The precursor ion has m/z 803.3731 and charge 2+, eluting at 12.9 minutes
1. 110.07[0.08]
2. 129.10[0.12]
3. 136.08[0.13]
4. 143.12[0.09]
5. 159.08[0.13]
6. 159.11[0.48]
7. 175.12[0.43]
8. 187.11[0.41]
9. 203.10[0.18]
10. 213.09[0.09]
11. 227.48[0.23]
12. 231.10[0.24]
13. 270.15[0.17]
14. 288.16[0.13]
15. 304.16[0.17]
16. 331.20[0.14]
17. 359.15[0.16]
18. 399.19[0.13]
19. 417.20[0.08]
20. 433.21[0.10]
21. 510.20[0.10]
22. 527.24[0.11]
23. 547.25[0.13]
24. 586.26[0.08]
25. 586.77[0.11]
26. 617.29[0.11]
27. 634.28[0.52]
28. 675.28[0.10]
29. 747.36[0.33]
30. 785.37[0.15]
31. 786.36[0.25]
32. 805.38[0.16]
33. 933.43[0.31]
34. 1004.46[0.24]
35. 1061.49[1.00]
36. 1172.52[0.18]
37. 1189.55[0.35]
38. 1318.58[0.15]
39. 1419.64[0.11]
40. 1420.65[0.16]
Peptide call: SVTEQGAE[+57.0215]LSNEER
Confidence: 90%
Mods: carbamidomethylation on E8
Molecular formula: C63H104N20O29
Error: +2.4 ppm
Cleavages seen: 12 of 13
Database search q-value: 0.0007
Source protein: 14-3-3 protein zeta/delta (YWHAZ, P63104)
Protein positions: 28-41
Measured neutral mass: 1604.732 Da
Matched peaks:
- 1061.49: y9
- 634.28: y5
- 159.11: a2
- 175.12: y1
- 187.11: b2
- 1189.55: y10
- 747.36: y6
- 933.43: y7
- 231.10: int. TE
- 1004.46: y8
- 203.10: int. TE-CO
- 1172.52: y10-NH3
- 304.16: y2
- 270.15: b3-H2O
- 1420.65: y12 M+1
- 359.15: int. TEQ
- 1318.58: y11
- 399.19: b4-H2O
- 288.16: b3
- 547.25: y4
- 1419.64: y12
- 527.24: b5-H2O
- 586.77: y10-NH3²⁺
- 433.21: y3
- 213.09: int. TE-H2O
- 586.26: y10-H2O²⁺
- 417.20: b4

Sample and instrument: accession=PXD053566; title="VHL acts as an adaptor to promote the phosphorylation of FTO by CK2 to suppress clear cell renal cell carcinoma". Sample species: Homo sapiens. Proteolytic enzyme: trypsin. The peptide ions were fragmented by HCD; the mass spectrometer was Q Exactive HF.